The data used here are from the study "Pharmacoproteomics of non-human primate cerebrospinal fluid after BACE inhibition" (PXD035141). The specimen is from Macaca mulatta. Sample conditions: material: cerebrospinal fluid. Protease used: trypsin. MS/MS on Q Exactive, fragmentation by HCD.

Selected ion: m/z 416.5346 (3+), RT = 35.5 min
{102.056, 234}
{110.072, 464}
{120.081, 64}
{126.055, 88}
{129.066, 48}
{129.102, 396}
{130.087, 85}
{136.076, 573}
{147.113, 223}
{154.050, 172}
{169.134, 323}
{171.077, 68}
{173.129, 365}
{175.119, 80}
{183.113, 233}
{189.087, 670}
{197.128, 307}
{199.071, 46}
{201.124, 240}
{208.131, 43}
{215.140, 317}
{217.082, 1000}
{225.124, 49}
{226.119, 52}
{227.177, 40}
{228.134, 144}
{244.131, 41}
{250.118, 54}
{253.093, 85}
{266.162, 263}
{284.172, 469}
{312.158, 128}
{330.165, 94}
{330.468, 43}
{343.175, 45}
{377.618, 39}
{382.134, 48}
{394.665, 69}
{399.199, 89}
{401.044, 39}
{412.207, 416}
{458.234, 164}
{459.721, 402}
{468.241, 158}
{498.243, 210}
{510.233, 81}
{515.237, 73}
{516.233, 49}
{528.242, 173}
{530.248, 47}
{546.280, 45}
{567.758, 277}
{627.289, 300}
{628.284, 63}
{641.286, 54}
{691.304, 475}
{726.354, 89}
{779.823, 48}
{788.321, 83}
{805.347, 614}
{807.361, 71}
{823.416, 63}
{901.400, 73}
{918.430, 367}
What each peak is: 147.11: y1 +K | 284.17: y2 +H | 399.20: y3 +D | 528.24: y4 +E | 691.30: y5 +Y | 805.35: y6 +N | 918.43: y7 +I | 459.72: y7++ | 567.76: y9++ +SE | 201.12: b2 +LS | 330.17: b3 +E | 129.10: y1-H2O | 130.09: y1-NH3 | 266.16: y2-H2O | 510.23: y4-H2O | 788.32: y6-NH3 | 394.67: y6-NH3++ | 901.40: y7-NH3 | 515.24: y8-H2O++ | 183.11: b2-H2O | 312.16: b3-H2O | 173.13: a2 | 189.09: SE-CO internal | 199.07: SE-H2O internal | 217.08: SE internal | 228.13: IN internal | 253.09: DH internal | 382.13: EDH internal | 102.06: immonium E | 110.07: immonium H | 136.08: immonium Y
Sequences that fit:
#1 LSEINYEDHK, 99%
Chemical formula: C54H82N14O20
Theoretical neutral mass: 1246.5830 Da
Precursor mass error: -0.8 ppm
Cleavages seen: 9 of 9
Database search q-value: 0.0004
Residues the ladder does not order: none